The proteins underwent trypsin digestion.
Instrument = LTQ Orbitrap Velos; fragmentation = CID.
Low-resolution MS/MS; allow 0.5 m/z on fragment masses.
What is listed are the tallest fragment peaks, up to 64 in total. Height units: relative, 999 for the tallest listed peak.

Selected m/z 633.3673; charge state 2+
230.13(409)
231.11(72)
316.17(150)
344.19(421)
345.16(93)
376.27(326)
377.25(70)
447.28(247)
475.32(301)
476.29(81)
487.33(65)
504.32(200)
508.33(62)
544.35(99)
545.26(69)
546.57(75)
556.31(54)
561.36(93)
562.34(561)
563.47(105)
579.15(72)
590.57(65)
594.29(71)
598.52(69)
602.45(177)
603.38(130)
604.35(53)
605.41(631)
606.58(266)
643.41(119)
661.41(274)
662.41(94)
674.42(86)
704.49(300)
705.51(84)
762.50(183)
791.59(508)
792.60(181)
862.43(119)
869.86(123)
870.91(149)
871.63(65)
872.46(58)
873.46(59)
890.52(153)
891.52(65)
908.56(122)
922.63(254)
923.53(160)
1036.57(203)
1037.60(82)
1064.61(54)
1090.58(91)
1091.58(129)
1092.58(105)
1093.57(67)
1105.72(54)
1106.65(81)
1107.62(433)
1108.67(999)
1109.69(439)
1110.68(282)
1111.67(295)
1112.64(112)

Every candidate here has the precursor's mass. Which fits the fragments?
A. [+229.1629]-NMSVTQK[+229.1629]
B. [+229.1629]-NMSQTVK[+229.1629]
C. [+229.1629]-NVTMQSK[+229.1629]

The answer is A. Matched b and y fragment ions: 12 for A, 8 for B and 5 for C.

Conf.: firm, 99%
Matched peaks: 605.41: y3 | 562.34: b3 | 791.59: y5 | 344.19: b1 | 376.27: y1 | 475.32: b2 | 704.49: y4 | 661.41: b4 | 606.58: y3 isotope | 922.63: y6 | 447.28: a2 | 504.32: y2 | 762.50: b5 | 792.60: y5 isotope | 923.53: y6 isotope | 890.52: b6 | 316.17: a1 | 643.41: b4-H2O | 563.47: b3 isotope | 544.35: b3-H2O | 662.41: b4 isotope | 705.51: y4 isotope | 476.29: b2 isotope | 377.25: y1 isotope | 487.33: y2-NH3 | 891.52: b6 isotope | 873.46: b6-NH3